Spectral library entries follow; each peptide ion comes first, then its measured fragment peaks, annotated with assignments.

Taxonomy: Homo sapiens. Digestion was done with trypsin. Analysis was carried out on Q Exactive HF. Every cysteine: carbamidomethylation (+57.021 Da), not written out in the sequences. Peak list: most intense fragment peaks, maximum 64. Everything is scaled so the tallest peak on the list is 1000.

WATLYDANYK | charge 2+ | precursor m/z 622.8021
{159.091, 1000} [W immonium]
{170.060, 561}
{230.129, 492} [a2]
{143.118, 492}
{660.317, 433}
{773.340, 420} [y6]
{987.478, 410} [y8]
{258.124, 409} [b2]
{130.065, 402}
{495.258, 389} [y4]
{136.076, 367} [Y immonium]
{147.113, 324} [y1]
{158.097, 297}
{610.283, 274} [y5]
{886.433, 255} [y7]
{1058.514, 247} [y9]
{171.113, 230}
{187.145, 227}
{132.081, 187}
{310.178, 166} [y2]
{961.435, 161}
{110.071, 160}
{120.081, 155}
{424.222, 142} [y3]
{605.293, 139}
{185.108, 137}
{185.128, 132}
{187.087, 129}
{229.120, 126}
{227.383, 122}
{1074.515, 121}
{324.136, 120}
{846.393, 118}
{298.213, 105}
{488.285, 89}
{121.905, 87}
Certainty: almost certain, 99%

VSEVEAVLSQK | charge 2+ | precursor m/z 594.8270
{774.425, 1000} [y7]
{298.140, 921} [b3-H2O]
{173.128, 919} [LS-CO internal]
{873.498, 665} [y8]
{362.205, 611} [y3]
{645.391, 595} [y6]
{475.289, 521} [y4]
{1089.578, 517} [y10]
{201.123, 514} [LS internal]
{159.113, 510} [a2]
{169.098, 495} [b2-H2O]
{120.081, 488}
{316.152, 454} [b3]
{187.108, 438} [b2]
{129.102, 438} [y1-H2O]
{147.113, 434} [y1]
{989.500, 390}
{175.119, 348}
{217.082, 347} [SE internal]
{227.363, 300}
{862.438, 294}
{258.144, 271} [y2-NH3]
{213.160, 235} [VL internal]
{110.070, 234}
{1161.893, 229}
{136.076, 205}
{355.982, 194}
{190.046, 193}
{126.142, 176}
{287.273, 176}
{213.507, 166}
Certainty: almost certain, 99%

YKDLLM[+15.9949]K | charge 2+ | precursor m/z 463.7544
{129.102, 1000} [y1-H2O]
{136.076, 569} [Y immonium]
{110.071, 281}
{571.346, 216} [y5-CH4SO]
{635.342, 157} [y5]
{120.081, 142}
{147.113, 124} [y1]
{294.148, 110} [y2]
{230.150, 90} [y2-CH4SO]
{221.129, 86}
{617.383, 76}
{342.204, 75} [DLL internal]
{699.440, 75} [y6-CH4SO]
{763.441, 65} [y6]
{374.211, 64} [LLM[+15.9949] internal]
{175.119, 62}
{229.118, 59}
{504.298, 53}
{292.165, 48} [b2]
{343.234, 48} [y3-CH4SO]
{136.088, 47}
{201.124, 45}
{227.375, 40}
{565.300, 38}
{377.723, 38}
{361.026, 34}
{244.166, 34}
{204.134, 34}
{310.114, 33}
{569.332, 33}
{679.306, 32}
{373.711, 32} [y6-NH3++]
{382.219, 32} [y6++]
{127.086, 32}
{520.306, 30} [y4]
{112.087, 29}
{633.366, 29} [b5]
{247.145, 29}
{456.322, 29}
{437.228, 28}
{250.119, 28}
{490.248, 28}
{432.260, 28}
{616.383, 26}
{157.061, 26}
{362.181, 25}
{648.211, 25}
{159.040, 25}
{156.077, 24}
{129.921, 23}
{341.712, 21}
{227.105, 20}
{203.066, 20}
Certainty: almost certain, 98%